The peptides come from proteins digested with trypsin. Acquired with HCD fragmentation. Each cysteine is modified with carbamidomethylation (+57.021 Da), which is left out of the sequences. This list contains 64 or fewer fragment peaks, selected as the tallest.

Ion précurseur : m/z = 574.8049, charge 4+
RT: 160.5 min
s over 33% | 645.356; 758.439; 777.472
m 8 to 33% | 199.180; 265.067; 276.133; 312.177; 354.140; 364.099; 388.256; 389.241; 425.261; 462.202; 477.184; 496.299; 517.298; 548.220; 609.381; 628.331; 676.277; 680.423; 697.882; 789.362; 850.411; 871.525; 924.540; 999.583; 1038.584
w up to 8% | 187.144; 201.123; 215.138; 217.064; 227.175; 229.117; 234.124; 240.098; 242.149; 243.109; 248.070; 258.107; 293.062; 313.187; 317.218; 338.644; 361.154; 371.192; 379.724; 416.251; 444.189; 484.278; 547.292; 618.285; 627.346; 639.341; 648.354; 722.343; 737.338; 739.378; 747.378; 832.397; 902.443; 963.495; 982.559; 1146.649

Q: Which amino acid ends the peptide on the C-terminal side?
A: Arginine, written R.

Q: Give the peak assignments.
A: 312.18 = y2 | 425.26 = y3 | 496.30 = y4 | 609.38 = y5 | 680.42 = y6 | 777.47 = y7 | 389.24 = y7 2+ | 924.54 = y8 | 1038.58 = y9 | 697.88 = y12 2+ | 484.28 = y17 4+ | 676.28 = b6 | 789.36 = b7 | 902.44 = b8 | 639.34 = y11-H2O 2+ | 199.18 = internal-LL-CO | 201.12 = internal-VE-CO | 227.18 = internal-LL | 229.12 = internal-VE | 240.10 = internal-EQ-H2O | 243.11 = internal-QN | 258.11 = internal-EQ

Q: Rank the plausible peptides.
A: CMALAQ(deam)LLVEQNFPAIAIHR (confidence 99%)